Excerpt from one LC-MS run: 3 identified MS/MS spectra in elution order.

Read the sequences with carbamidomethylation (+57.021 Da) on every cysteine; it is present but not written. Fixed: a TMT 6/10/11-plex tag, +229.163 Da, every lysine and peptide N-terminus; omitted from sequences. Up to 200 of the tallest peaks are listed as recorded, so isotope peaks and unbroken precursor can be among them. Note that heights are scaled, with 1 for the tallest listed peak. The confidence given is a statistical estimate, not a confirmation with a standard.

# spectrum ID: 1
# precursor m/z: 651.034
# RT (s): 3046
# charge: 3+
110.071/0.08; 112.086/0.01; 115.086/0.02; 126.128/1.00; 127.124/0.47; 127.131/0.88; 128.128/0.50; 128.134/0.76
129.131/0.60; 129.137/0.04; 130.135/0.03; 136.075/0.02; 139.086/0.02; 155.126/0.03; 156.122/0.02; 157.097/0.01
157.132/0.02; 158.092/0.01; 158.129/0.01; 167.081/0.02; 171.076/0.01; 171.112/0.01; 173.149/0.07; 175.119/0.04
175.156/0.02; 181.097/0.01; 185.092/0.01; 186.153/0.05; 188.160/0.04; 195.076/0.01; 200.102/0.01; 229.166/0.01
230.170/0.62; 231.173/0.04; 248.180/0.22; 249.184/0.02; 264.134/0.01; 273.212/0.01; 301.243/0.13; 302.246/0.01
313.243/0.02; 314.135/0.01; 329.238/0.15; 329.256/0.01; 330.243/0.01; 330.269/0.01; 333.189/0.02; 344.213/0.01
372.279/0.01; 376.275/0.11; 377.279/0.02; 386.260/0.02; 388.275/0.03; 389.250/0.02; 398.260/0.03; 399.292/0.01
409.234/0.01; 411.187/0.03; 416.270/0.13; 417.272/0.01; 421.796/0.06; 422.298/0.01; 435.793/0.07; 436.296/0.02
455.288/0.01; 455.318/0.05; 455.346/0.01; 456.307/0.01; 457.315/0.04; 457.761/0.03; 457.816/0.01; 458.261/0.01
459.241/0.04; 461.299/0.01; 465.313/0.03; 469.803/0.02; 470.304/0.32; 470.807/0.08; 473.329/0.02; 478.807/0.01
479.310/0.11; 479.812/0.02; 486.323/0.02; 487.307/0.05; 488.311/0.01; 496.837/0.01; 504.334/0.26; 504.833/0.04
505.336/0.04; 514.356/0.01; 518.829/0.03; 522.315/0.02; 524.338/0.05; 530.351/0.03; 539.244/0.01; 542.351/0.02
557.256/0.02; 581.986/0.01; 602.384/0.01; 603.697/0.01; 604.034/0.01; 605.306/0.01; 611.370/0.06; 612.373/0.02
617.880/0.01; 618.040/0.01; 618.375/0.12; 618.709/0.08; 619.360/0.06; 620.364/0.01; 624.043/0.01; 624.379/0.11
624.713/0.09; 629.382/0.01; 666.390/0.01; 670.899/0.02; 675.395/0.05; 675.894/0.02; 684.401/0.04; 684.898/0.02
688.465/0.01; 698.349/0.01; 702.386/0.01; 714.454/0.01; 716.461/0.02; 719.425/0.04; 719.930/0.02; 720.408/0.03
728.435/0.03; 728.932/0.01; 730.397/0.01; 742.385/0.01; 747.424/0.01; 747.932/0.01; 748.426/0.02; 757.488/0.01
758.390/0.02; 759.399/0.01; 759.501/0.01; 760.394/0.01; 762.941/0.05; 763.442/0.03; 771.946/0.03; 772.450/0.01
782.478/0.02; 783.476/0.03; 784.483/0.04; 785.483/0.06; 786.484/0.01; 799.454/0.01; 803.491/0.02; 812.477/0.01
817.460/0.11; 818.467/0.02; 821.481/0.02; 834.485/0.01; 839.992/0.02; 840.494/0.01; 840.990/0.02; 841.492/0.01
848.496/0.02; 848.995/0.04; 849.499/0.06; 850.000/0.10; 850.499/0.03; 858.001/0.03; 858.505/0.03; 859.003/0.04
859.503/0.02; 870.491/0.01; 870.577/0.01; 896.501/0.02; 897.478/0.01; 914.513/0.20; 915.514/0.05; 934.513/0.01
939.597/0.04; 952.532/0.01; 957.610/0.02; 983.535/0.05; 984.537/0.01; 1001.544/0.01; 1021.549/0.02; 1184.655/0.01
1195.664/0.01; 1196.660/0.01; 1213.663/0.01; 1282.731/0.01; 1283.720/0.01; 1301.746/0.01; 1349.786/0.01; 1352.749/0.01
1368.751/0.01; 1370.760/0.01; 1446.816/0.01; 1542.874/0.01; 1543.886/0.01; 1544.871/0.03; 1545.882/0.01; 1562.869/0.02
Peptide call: VSPKS(+79.97)PPTDQK [0.99]
Formula: C75[13C]12H147N17[15N]3O27P | Intensity explained: 72% | Protein: Uncharacterized protein KIAA1671 (KIAA1671, Q9BY89) | Position in protein: 1362-1372
Ions assigned: 126.128 reporter; 127.124 reporter; 127.131 reporter; 128.128 reporter; 128.134 reporter; 129.131 reporter; 129.137 reporter; 130.135 reporter; 157.097 internal SP-CO; 167.081 internal SP-H2O; 185.092 internal SP; 230.170 cleaved tag; 231.173 cleaved tag iso1; 301.243 a1; 302.246 a1 iso1; 314.135 internal PTD; 329.238 b1; 330.243 b1 iso1; 376.275 y1; 377.279 y1 iso1; 388.275 a2; 398.260 b2-H2O; 409.234 y5++; 411.187 internal PPTD; 416.270 b2; 417.272 b2 iso1; 435.793 b4++; 436.296 b4++ iso1; 455.318 internal PK; 457.761 y6++; 458.261 y6++ iso1; 470.304 b5-H3PO4++; 470.807 b5-H3PO4++ iso1; 486.323 y2-H2O; 487.307 y2-NH3; 488.311 y2-NH3 iso1; 504.334 y2; 505.336 y2 iso1; 518.829 b6-H3PO4++; 524.338 internal SPK-H2O; 539.244 internal PPTDQ; 542.351 internal SPK; 617.880 b8-H3PO4++; 618.375 prec-H3PO4+++; 618.709 prec-H3PO4+++ iso1; 619.360 y3; 620.364 y3 iso1; 670.899 y8-H3PO4++; 675.395 b9-H3PO4++; 675.894 b9-H3PO4++ iso1; 719.425 y9-H3PO4++; 719.930 y9-H3PO4++ iso1; 720.408 y4; 762.941 y10-H3PO4++; 763.442 y10-H3PO4++ iso1; 799.454 y5-H2O; 817.460 y5; 818.467 y5 iso1; 870.577 b4; 896.501 y6-H2O; 914.513 y6; 915.514 y6 iso1; 939.597 b5-H3PO4; 983.535 y7-H3PO4; 984.537 y7-H3PO4 iso1; 1213.663 b7-H2O; 1349.786 b9-H3PO4

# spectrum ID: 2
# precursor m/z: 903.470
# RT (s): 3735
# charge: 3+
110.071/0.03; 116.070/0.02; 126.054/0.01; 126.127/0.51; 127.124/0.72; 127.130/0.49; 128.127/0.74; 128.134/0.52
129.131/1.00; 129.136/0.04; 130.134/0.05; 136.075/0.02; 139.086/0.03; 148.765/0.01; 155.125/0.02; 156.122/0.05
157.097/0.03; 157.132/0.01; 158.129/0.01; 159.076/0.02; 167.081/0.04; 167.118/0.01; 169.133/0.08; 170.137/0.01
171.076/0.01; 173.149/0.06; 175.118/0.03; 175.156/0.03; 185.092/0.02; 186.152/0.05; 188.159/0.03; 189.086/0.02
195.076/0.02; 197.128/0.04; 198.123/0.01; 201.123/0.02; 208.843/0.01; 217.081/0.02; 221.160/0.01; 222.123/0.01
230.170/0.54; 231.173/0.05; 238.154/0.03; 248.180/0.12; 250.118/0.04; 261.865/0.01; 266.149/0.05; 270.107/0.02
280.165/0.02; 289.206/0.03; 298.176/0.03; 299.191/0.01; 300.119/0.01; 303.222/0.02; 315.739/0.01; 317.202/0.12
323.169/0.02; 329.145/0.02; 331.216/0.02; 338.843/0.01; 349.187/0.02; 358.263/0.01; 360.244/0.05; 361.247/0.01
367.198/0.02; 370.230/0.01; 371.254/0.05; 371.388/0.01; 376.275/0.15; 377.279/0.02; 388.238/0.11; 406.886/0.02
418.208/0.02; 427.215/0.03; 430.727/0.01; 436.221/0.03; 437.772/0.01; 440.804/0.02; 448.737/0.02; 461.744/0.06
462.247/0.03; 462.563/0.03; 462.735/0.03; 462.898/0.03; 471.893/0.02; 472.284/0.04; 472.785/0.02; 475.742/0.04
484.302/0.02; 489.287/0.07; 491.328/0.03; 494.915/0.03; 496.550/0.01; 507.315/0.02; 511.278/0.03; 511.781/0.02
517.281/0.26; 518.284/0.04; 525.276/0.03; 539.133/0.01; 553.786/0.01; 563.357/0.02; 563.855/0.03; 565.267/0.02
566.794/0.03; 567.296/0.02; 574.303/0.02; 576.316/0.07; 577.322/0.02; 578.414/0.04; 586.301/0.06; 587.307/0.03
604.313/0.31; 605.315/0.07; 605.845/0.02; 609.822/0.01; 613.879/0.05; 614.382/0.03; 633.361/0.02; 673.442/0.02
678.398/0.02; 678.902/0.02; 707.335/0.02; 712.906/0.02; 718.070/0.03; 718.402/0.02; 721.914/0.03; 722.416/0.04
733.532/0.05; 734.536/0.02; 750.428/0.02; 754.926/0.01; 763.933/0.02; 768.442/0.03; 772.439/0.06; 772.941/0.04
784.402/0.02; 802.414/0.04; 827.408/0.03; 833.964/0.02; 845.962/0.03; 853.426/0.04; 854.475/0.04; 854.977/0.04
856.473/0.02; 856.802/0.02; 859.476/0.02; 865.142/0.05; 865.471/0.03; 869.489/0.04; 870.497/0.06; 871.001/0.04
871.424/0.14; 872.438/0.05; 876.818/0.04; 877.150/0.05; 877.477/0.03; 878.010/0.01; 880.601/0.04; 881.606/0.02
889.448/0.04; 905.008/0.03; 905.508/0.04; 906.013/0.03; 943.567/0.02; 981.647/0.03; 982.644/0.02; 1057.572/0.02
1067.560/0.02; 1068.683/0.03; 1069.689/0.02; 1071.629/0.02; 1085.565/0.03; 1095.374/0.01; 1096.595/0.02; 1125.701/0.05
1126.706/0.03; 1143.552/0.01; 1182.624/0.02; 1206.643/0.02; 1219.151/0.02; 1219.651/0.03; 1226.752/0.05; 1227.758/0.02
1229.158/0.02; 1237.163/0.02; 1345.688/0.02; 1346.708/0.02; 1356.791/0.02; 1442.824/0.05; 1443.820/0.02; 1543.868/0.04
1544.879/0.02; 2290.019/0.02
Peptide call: SAESPTS(+79.97)PVTSETGSTFKK [0.98]
Formula: C106[13C]12H194N24[15N]3O42P | Intensity explained: 71% | Protein: A-kinase anchor protein 12 (AKAP12, Q02952) | Position in protein: 280-298
Ions assigned: 126.127 reporter; 127.124 reporter; 127.130 reporter; 128.127 reporter; 128.134 reporter; 129.131 reporter; 129.136 reporter; 130.134 reporter; 157.097 internal SP-CO; 159.076 internal TG; 167.081 internal SP-H2O; 169.133 internal PV-CO; 170.137 internal PV-CO iso1; 171.076 internal TS-H2O; 185.092 internal SP; 189.086 internal TS; 197.128 internal PV; 201.123 internal VT; 217.081 internal ES; 230.170 cleaved tag; 231.173 cleaved tag iso1; 280.165 internal PVT-H2O; 289.206 a1; 298.176 internal PVT; 317.202 b1; 358.263 y1-H2O; 360.244 a2; 361.247 a2 iso1; 370.230 b2-H2O; 376.275 y1; 377.279 y1 iso1; 388.238 b2; 440.804 y3++; 489.287 a3; 491.328 y4++; 517.281 b3; 518.284 b3 iso1; 563.357 y6++; 576.316 a4; 577.322 a4 iso1; 586.301 b4-H2O; 587.307 b4-H2O iso1; 604.313 b4; 605.315 b4 iso1; 613.879 y7++; 614.382 y7++ iso1; 678.398 y8++; 678.902 y8++ iso1; 712.906 y9-H2O++; 721.914 y9++; 722.416 y9++ iso1; 733.532 y2; 734.536 y2 iso1; 772.439 y10++; 772.941 y10++ iso1; 784.402 b6-H2O; 802.414 b6; 870.497 y12++; 871.001 y12++ iso1; 880.601 y3; 881.606 y3 iso1; 981.647 y4; 982.644 y4 iso1; 1067.560 b9-H3PO4; 1068.683 y5; 1069.689 y5 iso1; 1125.701 y6; 1126.706 y6 iso1; 1226.752 y7; 1227.758 y7 iso1; 1442.824 y9; 1443.820 y9 iso1; 1543.868 y10; 1544.879 y10 iso1

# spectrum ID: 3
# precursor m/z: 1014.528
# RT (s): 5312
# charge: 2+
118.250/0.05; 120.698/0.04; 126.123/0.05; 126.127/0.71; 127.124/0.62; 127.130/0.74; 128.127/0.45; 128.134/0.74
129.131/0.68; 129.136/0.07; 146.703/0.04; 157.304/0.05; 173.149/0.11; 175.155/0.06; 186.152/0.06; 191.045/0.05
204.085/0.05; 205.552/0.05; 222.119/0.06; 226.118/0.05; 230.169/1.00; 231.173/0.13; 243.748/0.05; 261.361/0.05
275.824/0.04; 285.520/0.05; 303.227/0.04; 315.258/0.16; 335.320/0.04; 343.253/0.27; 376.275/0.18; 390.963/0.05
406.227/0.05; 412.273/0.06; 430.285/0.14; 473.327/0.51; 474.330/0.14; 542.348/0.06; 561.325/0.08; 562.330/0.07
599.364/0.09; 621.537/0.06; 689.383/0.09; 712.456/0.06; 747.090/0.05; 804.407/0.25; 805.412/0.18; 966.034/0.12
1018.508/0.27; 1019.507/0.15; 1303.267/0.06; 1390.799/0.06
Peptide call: ISMQDVDLSLGS(+79.97)PK [0.99]
Formula: C79[13C]8H149N18[15N]2O30PS | Intensity explained: 85% | Protein: Neuroblast differentiation-associated protein AHNAK (AHNAK, Q09666) | Position in protein: 500-513
Ions assigned: 126.123 reporter; 126.127 reporter; 127.124 reporter; 127.130 reporter; 128.127 reporter; 128.134 reporter; 129.131 reporter; 129.136 reporter; 230.169 cleaved tag; 231.173 cleaved tag iso1; 315.258 a1; 343.253 b1; 376.275 y1; 412.273 b2-H2O; 430.285 b2; 473.327 y2; 474.330 y2 iso1; 542.348 y3-H3PO4; 561.325 b3; 599.364 y4-H3PO4; 689.383 b4; 712.456 y5-H3PO4; 804.407 b5; 805.412 b5 iso1; 1018.508 b7; 1019.507 b7 iso1

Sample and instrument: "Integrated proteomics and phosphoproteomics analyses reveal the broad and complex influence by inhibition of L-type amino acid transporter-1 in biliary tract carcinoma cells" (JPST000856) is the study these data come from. The sample material stems from Homo sapiens. Four biliary tract cancer cell lines were treated with the LAT1-specific inhibitor JPH203 to examine changes in protein expression and phosphorylation signalling. Treated and control samples of each cell line were labelled with tandem mass tags and analysed as whole proteome and as IMAC-enriched phosphoproteome, each labelled set split into several fractions. Sample conditions: strain: HuCCT1; material: biliary tract cancer cells; extract: IMAC phosphopeptide enrichment. Proteins were proteolysed with trypsin. The spectra were recorded on Q Exactive.